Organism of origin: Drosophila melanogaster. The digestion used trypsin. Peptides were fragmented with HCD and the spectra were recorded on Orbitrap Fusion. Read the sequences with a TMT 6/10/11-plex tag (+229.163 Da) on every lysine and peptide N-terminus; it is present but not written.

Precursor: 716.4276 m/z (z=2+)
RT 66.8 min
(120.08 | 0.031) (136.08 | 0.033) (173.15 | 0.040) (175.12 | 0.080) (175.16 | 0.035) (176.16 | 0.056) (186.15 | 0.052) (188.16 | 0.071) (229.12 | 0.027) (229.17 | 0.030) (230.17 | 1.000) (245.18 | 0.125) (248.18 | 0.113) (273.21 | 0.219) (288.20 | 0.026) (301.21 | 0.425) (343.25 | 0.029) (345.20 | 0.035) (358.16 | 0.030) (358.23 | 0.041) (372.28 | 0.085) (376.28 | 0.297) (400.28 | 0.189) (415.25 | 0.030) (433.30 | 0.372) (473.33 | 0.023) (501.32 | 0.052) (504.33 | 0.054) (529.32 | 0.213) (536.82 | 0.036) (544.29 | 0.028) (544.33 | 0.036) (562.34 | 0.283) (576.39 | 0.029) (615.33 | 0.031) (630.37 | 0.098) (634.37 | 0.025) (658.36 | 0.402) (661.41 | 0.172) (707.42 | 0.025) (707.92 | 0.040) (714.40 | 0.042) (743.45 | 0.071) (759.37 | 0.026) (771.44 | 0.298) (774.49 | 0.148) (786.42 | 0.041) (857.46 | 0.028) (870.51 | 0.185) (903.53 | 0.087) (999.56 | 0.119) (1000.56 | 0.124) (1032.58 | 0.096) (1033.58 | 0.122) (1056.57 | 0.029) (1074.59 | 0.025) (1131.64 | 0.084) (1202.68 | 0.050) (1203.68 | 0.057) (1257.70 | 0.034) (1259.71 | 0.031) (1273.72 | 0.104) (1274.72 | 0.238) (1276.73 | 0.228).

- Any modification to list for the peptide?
  No modification to report.

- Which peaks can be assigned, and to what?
  * 230.17 = whole tag
* 301.21 = b1
* 658.36 = b4
* 433.30 = y2
* 771.44 = b5
* 376.28 = y1
* 562.34 = y3
* 273.21 = a1
* 529.32 = b3
* 400.28 = b2
* 870.51 = b6
* 661.41 = y4
* 774.49 = y5
* 1000.56 = b7 M+1
* 1033.58 = y7 M+1
* 999.56 = b7
* 630.37 = a4
* 1032.58 = y7
* 903.53 = y6
* 372.28 = a2
* 1131.64 = y8
* 743.45 = a5
* 501.32 = a3
* 707.92 = p-H2O++ M+1
* 544.33 = y3-H2O
* 358.16 = int VEE
* 1056.57 = b8
* 229.12 = int VE
* 707.42 = p-H2O++

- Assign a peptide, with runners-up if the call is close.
  AVEELVEGK, probability 0.99

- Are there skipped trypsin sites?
  No missed sites.

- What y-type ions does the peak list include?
  y1, y2, y3, y4, y5, y6, y7 and y8.